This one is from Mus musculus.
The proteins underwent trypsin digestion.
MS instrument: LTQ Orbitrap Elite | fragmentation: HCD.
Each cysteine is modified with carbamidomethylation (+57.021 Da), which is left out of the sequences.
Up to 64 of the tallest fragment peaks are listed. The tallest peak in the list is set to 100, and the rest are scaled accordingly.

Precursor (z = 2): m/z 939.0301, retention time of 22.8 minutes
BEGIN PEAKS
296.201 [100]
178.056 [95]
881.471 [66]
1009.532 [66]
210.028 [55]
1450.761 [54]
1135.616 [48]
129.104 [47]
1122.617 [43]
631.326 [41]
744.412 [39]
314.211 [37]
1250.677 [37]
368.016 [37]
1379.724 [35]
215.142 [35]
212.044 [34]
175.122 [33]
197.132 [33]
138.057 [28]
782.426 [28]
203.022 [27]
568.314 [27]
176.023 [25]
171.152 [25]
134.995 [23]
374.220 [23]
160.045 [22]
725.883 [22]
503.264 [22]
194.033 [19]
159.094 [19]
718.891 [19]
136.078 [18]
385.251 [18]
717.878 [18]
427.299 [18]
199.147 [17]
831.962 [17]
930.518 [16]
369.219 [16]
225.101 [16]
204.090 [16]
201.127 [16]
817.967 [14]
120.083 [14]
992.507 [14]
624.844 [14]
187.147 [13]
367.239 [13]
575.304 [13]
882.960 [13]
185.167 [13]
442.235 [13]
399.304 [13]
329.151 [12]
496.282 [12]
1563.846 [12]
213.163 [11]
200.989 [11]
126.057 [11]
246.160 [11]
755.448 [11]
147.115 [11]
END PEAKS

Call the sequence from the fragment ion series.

The neutral mass of the precursor (m/z 939.0301, 2+) is 1876.046 Da.

y fragments, read from the C-terminus, starting with one water and one proton (19.018):
y1 175.122: +156.104 = R
y2 246.160: +71.038 = A
y3 374.220: +128.060 = Q
y4 503.264: +129.044 = E
y5 631.326: +128.062 = Q
y6 744.412: +113.086 = L/I
y7 881.471: +137.059 = H
y8 1009.532: +128.061 = Q
y9 1122.617: +113.085 = L/I
y10 1250.677: +128.060 = Q
y11 1379.724: +129.047 = E
y12 1450.761: +71.037 = A
y13 1563.846: +113.085 = L/I
From the last y ion to the whole peptide (MH+): 313.21 = a gap, not read here

b ions: N-terminus first, starting mass one proton (1.007):
b2 215.142: +214.135 = maybe L/I + T; order not shown
b3 314.211: +99.069 = V
b4 427.299: +113.088 = L/I

Sequence with mass gaps: <gap 214.135>VLAEQLQHLQEQAR. L is written for L/I.

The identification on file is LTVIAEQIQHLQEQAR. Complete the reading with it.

214.135 Da is LT, whose residues add up to 214.132.
Peptide mass: 1876.017 Da (calculated).

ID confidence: 0.90
Peak identities:
175.122,y1+
185.167,int. VI-CO
187.147,a2+
197.132,b2-H2O+
201.127,int. TV
213.163,int. VI
215.142,b2+
246.160,y2+
296.201,b3-H2O+
314.211,b3+
329.151,int. AEQ
374.220,y3+
385.251,int. TVIA
399.304,a4+
427.299,b4+
442.235,int. IAEQ
503.264,y4+
631.326,y5+
725.883,y12++
744.412,y6+
782.426,y13++
831.962,y14++
881.471,y7+
930.518,precursor-NH3++
992.507,y8-NH3+
1009.532,y8+
1122.617,y9+
1250.677,y10+
1379.724,y11+
1450.761,y12+
1563.846,y13+